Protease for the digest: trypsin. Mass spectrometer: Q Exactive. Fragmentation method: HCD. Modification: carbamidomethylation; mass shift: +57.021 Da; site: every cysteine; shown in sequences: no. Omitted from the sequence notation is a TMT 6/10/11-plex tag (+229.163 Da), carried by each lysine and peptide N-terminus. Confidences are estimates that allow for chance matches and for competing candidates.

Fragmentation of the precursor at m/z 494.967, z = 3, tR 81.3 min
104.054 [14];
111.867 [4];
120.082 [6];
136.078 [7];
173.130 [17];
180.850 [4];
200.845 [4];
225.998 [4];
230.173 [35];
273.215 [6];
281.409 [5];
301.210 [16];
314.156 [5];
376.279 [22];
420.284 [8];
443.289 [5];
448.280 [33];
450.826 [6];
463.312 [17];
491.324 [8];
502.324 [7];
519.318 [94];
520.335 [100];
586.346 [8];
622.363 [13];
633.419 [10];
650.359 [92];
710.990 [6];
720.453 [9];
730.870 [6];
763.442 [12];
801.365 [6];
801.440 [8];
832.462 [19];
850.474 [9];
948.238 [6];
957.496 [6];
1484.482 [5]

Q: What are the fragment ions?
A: 376.279 (y1+ +K); 463.312 (y2+ +S); 520.335 (y3+ +G); 633.419 (y4+ +L); 720.453 (y5+ +S); 301.210 (b1+ +A); 448.280 (b2+ +F); 519.318 (b3+ +A); 650.359 (b4+ +M); 763.442 (b5+ +L); 850.474 (b6+ +S); 502.324 (y3-H2O+); 832.462 (b6-H2O+); 273.215 (a1+); 420.284 (a2+); 491.324 (a3+); 622.363 (a4+); 104.054 (immonium M); 120.082 (immonium F); 230.173 (intact tag)

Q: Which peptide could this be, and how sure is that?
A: AFAMLSLGSK
Confidence: near certain, 99%
Also possible: none found